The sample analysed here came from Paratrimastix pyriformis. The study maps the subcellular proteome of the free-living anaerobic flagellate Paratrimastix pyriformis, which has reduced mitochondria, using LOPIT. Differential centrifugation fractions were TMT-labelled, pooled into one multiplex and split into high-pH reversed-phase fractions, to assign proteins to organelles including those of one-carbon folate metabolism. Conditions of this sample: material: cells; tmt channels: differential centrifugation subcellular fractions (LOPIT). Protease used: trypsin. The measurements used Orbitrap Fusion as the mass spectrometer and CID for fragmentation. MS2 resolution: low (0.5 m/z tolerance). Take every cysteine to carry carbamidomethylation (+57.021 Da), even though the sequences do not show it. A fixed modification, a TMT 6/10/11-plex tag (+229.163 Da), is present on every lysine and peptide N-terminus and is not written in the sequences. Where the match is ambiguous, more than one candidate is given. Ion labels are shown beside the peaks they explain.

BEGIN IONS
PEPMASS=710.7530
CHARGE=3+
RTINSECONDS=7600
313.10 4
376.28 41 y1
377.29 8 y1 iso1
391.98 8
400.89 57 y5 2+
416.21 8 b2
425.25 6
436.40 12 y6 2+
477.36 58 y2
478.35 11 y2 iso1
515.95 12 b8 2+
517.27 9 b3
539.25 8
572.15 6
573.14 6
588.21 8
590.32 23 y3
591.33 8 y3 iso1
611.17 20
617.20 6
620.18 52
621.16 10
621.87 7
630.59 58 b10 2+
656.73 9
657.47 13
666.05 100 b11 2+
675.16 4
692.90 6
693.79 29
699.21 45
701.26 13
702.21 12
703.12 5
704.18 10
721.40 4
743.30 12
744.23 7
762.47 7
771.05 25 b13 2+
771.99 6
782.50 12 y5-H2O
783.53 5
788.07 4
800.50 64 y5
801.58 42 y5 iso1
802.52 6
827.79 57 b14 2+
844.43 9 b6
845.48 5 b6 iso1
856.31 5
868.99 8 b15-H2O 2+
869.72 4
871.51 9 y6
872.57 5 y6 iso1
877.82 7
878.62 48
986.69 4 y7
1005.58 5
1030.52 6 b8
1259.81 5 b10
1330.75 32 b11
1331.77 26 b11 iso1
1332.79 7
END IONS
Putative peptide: SVTILTDANDAPLLTK (confidence 99%)
Modified residues: only the fixed ones; Molecular formula: C89[13C]8H166N20[15N]2O30; Share of listed intensity explained: 63%; Bond coverage: 10 of 15; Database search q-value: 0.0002; From protein: D-glutamate cyclase (PAPYR_10560, A0ABQ8U7G2); Protein positions: 79-94